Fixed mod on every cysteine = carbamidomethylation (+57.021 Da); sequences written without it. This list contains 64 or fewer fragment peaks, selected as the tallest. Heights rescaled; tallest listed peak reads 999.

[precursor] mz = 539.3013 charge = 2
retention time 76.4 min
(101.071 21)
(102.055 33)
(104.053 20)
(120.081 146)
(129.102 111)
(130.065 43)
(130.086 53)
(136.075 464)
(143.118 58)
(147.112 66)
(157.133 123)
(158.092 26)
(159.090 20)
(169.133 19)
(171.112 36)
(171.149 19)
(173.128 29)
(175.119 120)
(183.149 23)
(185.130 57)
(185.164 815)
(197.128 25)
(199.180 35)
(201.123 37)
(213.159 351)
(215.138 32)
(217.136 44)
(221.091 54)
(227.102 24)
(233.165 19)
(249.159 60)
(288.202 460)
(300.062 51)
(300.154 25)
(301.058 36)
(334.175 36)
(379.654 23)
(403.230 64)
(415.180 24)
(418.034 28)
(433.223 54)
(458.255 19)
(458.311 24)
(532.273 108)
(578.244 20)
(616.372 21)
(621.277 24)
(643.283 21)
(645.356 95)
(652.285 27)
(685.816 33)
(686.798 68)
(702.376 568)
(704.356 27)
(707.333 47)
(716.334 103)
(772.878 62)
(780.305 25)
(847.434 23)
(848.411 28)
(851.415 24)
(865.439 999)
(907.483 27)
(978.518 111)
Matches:
1. VLYGLEDLR, probability 0.75
2. VLYGLEDIR, probability 0.10
3. VIYGLEDLR, probability 0.10
Measured neutral mass: 1076.588 Da
Matched peaks (best match):
- E immonium, 102.055
- Y immonium, 136.075
- int(GL-CO), 143.118
- y1-NH3, 158.092
- int(GL), 171.112
- y1, 175.119
- a2, 185.164
- b2, 213.159
- int(YG), 221.091
- y2, 288.202
- int(GLE), 300.154
- int(LYG), 334.175
- y3, 403.230
- int(GLED), 415.180
- y7(2+), 433.223
- y4, 532.273
- y5, 645.356
- y6, 702.376
- y7-H2O, 847.434
- y7-NH3, 848.411
- y7, 865.439
- y8, 978.518

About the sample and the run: The specimen is from Marchantia polymorpha. Conditions of this sample: run type: fraction series; material: thallus with rhizoids; pooled conditions: Tak-1, Tak-2, Mpfer-1, Mpmri-1; extract: strong cation exchange fractionation; fraction: SCX fraction 7. Enzyme used for proteolysis: trypsin. The instrument in this experiment was Q Exactive Plus; ions were fragmented by HCD.